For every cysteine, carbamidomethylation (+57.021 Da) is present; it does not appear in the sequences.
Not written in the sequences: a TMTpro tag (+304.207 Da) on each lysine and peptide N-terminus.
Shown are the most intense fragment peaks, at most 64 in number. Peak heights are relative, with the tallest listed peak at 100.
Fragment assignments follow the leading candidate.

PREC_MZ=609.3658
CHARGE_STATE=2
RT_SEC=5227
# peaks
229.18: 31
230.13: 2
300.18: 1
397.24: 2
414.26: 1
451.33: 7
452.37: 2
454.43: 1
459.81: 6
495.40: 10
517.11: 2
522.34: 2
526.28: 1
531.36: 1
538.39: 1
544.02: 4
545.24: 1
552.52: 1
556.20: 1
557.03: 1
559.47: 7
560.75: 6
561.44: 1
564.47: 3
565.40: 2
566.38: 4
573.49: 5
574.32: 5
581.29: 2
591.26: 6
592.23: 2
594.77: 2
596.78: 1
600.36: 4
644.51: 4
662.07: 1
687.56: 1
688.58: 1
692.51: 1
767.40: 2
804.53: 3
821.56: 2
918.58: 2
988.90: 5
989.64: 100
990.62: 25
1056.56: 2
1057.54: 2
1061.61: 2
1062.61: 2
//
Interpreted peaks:
229.18 → y2
600.36 → precursor-H2O++
644.51 → b3
804.53 → b4
918.58 → b6
989.64 → b7
990.62 → b7 M+1
Top hit: LLLCGGAPL, firm
Modified residues: only the fixed ones
Formula: C49[13C]7H97N11[15N]2O14S
Explained intensity: 60%
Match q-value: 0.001
Protein: Fatty acid CoA ligase Acsl3 (ACSL3, O95573)
Protein positions: 447-455
Measured neutral mass: 1216.717 Da
Order taken from the database: L1-L3, P8-L9

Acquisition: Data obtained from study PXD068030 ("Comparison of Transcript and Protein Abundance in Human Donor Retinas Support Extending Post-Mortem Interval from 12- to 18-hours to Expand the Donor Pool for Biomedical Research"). Organism: Homo sapiens. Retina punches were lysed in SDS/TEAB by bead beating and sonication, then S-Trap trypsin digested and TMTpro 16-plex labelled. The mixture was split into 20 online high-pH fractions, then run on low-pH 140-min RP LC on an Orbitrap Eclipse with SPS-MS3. Recorded for this sample: material: retina (macular punch inferior to fovea); mixed in multiplex: post-mortem interval 12 h and 18 h, 7 donors; fraction: high pH fraction 30% acetonitrile. Digestion: trypsin. Mass spectrometer: Orbitrap Eclipse. Fragmentation method: CID. The fragment scans are low resolution (about ±0.5 m/z).